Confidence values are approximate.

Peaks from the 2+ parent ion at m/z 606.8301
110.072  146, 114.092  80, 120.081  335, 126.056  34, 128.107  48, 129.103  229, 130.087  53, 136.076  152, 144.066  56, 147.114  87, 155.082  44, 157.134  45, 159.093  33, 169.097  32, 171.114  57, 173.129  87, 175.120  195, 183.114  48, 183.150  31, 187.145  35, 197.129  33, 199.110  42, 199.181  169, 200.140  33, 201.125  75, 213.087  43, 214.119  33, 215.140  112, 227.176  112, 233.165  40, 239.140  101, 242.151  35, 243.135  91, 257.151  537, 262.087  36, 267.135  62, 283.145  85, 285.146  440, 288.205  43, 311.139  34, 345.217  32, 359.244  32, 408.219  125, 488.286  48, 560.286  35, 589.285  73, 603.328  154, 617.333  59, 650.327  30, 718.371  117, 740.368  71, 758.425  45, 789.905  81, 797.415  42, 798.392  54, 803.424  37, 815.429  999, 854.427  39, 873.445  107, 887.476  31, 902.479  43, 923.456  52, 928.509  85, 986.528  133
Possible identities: {"[Acetyl]-ELIPTEEALR": 0.75}
Measured neutral mass: 1211.646 Da
Explained peaks: 815.429 -> y7; 257.151 -> a2; 285.146 -> b2; 175.120 -> y1; 199.181 -> int. LI-CO; 408.219 -> y7^2; 718.371 -> y6; 227.176 -> int. LI; 928.509 -> y8; 267.135 -> b2-H2O; 617.333 -> y5; 171.114 -> int. PT-CO; 144.066 -> a1; 488.286 -> y4; 288.205 -> y2; 199.110 -> int. PT; 797.415 -> y7-H2O; 854.427 -> b7; 359.244 -> y3

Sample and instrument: The material is from Homo sapiens. Experimental condition: material: integrin adhesion complexes from keratinocytes; time: 72 h culture; extract: DTBP-crosslinked integrin adhesion complex isolation, in-gel trypsin digestion. For digestion, trypsin was used. Note that the instrument was Q Exactive HF.